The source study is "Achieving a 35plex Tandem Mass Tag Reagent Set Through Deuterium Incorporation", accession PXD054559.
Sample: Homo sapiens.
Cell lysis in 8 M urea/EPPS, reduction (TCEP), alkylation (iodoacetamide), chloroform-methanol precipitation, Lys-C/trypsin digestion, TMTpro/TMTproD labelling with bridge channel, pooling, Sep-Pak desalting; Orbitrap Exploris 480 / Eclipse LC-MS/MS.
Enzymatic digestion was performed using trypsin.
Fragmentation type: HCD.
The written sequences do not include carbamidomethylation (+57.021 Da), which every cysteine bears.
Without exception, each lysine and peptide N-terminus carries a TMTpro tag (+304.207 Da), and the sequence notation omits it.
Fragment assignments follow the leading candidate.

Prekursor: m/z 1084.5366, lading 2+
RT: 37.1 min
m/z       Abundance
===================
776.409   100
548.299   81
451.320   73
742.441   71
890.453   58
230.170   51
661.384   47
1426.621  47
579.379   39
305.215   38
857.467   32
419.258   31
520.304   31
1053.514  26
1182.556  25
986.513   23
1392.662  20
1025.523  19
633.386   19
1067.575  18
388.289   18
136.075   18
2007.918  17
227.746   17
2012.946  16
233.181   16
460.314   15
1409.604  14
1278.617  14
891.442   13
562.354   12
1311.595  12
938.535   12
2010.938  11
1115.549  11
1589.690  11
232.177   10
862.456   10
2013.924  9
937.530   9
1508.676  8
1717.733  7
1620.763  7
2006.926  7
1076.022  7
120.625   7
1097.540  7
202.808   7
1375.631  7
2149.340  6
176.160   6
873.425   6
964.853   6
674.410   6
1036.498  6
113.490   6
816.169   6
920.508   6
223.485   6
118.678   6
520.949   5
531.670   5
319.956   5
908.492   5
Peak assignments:
ion	m/z
y1	451.320
y2	579.379
y3	742.441
y4	857.467
y5	986.513
y6	1115.549
y7	1278.617
y8	1392.662
y10	1620.763
b1	419.258
b2	548.299
b3	661.384
b4	776.409
b5	890.453
b6	1053.514
b7	1182.556
b8	1311.595
b9	1426.621
b10	1589.690
b11	1717.733
y2-17	562.354
y6-18	1097.540
y8-17	1375.631
b5-17	873.425
b6-17	1036.498
b9-17	1409.604
a2	520.304
a3	633.386
a5	862.456
a6	1025.523
p-17^2	1076.022
Imm-Y	136.075
intact tag	305.215
Possible identities:
#1 NEIDNYEEDYQK	very strong
Chemical formula: C82[13C]14H144N18[15N]4O34
Mass error: +0.9 ppm
Share of listed intensity explained: 74%
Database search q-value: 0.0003
Source protein: Spectrin beta chain, non-erythrocytic 1 (SPTBN1, Q01082)
Residues: 1109-1120
Order not shown by the fragments: none